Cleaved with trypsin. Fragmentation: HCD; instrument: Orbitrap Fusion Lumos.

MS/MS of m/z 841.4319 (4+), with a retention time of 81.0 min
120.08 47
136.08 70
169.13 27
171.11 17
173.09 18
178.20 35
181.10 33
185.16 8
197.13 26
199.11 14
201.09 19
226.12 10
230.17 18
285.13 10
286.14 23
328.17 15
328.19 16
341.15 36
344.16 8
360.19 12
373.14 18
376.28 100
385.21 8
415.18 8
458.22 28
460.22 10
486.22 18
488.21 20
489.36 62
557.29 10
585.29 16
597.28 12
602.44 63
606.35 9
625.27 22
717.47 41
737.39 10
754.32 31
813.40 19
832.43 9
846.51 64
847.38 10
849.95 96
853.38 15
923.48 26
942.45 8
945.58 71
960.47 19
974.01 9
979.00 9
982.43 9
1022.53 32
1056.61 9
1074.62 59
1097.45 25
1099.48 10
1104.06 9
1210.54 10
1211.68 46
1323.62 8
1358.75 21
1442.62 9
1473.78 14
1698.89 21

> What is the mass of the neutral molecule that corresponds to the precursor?
That works out to 3361.698 Da: (m/z − 1.00728) × 4.

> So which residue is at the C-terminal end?
Residue: lysine (K).

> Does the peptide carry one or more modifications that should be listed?
Yes, specifically a TMT 6/10/11-plex tag on K27.

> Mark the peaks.
376.28 = y(1), 849.95 = y(12)++, 945.58 = y(6), 136.08 = immonium Y, 846.51 = y(5), 602.44 = y(3), 489.36 = y(2), 1074.62 = y(7), 120.08 = immonium F, 1211.68 = y(8), 717.47 = y(4), 341.15 = int PQD, 181.10 = int PT-H2O, 1022.53 = y(15)++, 754.32 = int PQDFHE, 458.22 = a(5), 169.13 = int PV-CO, 923.48 = y(13)++, 197.13 = int PV, 286.14 = int DGI, 625.27 = int PQDFH, 1358.75 = y(9), 1698.89 = y(12), 488.21 = int FPQD, 960.47 = b(9), 813.40 = b(8), 201.09 = b(2), 230.17 = intact tag, 373.14 = b(4), 486.22 = b(5), 173.09 = a(2), 171.11 = int GI, 328.19 = int VLD, 585.29 = b(6), 1473.78 = y(10), 199.11 = int PT, 360.19 = int PVY, 285.13 = int FH, 226.12 = int PQ, 557.29 = a(6), 737.39 = y(10)++, 1104.06 = y(16)++, 606.35 = y(8)++, 974.01 = y(14)++, 1056.61 = y(7)-H2O, 415.18 = int EDGI, 942.45 = b(9)-H2O, 385.21 = int DGIV, 1323.62 = b(23)++

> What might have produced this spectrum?
AEDGIVLDFPVYPTFPQDFHEVEDLIK[+229.1629] (high, 99%)

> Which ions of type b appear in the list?
b2, b4, b5, b6, b8, b9 and b23.

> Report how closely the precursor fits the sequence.
The error is +0.7 ppm relative to the theoretical m/z of 841.4313.